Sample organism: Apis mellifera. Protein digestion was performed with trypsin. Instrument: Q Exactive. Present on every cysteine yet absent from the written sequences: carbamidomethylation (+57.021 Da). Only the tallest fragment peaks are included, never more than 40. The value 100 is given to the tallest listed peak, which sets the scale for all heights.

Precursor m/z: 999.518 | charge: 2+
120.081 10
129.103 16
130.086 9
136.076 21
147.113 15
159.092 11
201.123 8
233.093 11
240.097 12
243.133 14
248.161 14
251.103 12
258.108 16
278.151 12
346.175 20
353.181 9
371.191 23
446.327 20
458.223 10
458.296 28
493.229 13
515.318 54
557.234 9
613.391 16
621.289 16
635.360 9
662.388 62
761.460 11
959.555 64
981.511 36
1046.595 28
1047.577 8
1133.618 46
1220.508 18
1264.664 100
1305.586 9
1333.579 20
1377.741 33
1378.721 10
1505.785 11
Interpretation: YSLEQIMSSPTVFGPLTK
ID confidence: confident, 99%
Monoisotopic mass: 1997.0180 Da
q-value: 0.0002
Taxon: Apis mellifera
Neutral mass: 1997.021 Da
Residues the ladder does not order: Y1-S2, L3-E4, P10-T11, P15-L16
Ions assigned:
120.081,imm F
129.103,y(1)-H2O
130.086,y(1)-NH3
136.076,imm Y
147.113,y(1)
201.123,internal-SL
233.093,b(2)-H2O
240.097,internal-EQ-H2O
243.133,internal-LE
248.161,y(2)
251.103,b(2)
258.108,internal-EQ
346.175,b(3)-H2O
353.181,internal-LEQ-H2O
371.191,internal-LEQ
458.223,internal-SLEQ
458.296,y(4)
493.229,b(4)
515.318,y(5)
621.289,b(5)
662.388,y(6)
761.460,y(7)
959.555,y(9)
1046.595,y(10)
1133.618,y(11)
1264.664,y(12)
1377.741,y(13)